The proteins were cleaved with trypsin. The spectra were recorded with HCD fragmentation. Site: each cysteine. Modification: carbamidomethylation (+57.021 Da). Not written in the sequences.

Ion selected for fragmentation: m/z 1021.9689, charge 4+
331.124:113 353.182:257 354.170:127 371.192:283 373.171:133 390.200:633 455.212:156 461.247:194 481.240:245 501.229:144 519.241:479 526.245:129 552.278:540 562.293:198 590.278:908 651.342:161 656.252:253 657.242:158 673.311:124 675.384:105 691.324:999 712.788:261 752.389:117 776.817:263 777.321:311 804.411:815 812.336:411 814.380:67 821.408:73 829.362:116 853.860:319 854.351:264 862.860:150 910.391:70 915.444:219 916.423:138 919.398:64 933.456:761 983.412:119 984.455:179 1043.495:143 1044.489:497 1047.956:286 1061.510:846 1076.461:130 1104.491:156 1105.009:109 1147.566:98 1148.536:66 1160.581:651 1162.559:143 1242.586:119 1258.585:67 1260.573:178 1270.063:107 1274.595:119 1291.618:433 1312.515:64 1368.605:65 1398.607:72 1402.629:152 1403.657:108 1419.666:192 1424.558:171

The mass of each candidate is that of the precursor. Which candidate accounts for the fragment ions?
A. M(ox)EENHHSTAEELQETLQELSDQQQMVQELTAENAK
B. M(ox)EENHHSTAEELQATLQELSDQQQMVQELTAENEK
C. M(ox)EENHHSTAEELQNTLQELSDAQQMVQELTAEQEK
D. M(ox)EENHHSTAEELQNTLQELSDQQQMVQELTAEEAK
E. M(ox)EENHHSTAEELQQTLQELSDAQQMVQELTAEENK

B (M(ox)EENHHSTAEELQATLQELSDQQQMVQELTAENEK). b and y ions that find a matching peak: 5 for A, 20 for B, 5 for C, 5 for D and 16 for E.

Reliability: 99%
Matched peaks: y3 (390.20), y4 (519.24), y5 (590.28), y6 (691.32), y7 (804.41), y8 (933.46), y9 (1061.51), y10 (1160.58), y11 (1291.62), y12 (1419.67), b5 (657.24), b11 2+ (656.25), b12 (1424.56), b12 2+ (712.79), b13 2+ (776.82), b14 2+ (812.34), b15 2+ (862.86), b16 2+ (919.40), b18 2+ (1047.96), b19 2+ (1104.49), y3-NH3 (373.17), y4-H2O (501.23), y6-H2O (673.31), y8-H2O (915.44), y8-NH3 (916.42), y9-H2O (1043.50), y9-NH3 (1044.49), y11-NH3 (1274.60), y12-NH3 (1402.63), y22-NH3 2+ (1258.59), b15-H2O 2+ (853.86), b15-NH3 2+ (854.35), b16-H2O 2+ (910.39), b22-H2O 2+ (1260.57), int. SDQ (331.12), int. ELQ-H2O (353.18), int. ELQ (371.19), b13 2+ isotope (777.32)